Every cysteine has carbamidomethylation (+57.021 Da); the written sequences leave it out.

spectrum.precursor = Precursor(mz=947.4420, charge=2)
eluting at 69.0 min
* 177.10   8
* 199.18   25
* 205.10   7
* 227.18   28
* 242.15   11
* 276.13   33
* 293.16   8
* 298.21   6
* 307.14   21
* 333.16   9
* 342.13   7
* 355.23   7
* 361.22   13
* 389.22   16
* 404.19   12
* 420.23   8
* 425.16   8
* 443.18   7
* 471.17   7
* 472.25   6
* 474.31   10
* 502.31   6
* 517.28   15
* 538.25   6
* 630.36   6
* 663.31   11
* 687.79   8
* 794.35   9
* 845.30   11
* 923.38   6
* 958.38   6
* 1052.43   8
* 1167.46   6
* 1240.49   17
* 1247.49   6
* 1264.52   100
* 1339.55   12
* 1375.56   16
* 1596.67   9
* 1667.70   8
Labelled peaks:
mz,ion
307.14,y2
420.23,y3
663.31,y5
794.35,y6
1052.43,y8
1167.46,y9
1264.52,y10
1596.67,y13
1667.70,y14
227.18,b2
298.21,b3
355.23,b4
502.31,b5
630.36,b6
1247.49,y10-NH3
1375.56,y11-NH3
687.79,y11-H2O^2
199.18,a2
474.31,a5
177.10,int GF-CO
205.10,int GF
242.15,int LAG
276.13,int FQ
333.16,int GFQ
342.13,int PDE
389.22,int LAGF
404.19,int AGFQ
471.17,int PDEE
Hits: {"ILAGFQPDEEMNEICK": "near certain, 99%"}
PTMs: only the fixed ones
Matched intensity: 78%
Bonds covered: 11 of 15
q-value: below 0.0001
Organism: Homo sapiens
Residues the ladder does not order: N12-E13, C15-K16

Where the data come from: Sample origin: Homo sapiens. Conditions of this sample: strain: RPTEC/TERT1; material: renal proximal tubular epithelial cells; genotype: APEX2 only; extract: streptavidin enrichment of biotinylated proteins. Peptides were generated by digestion with trypsin. Run on Q Exactive.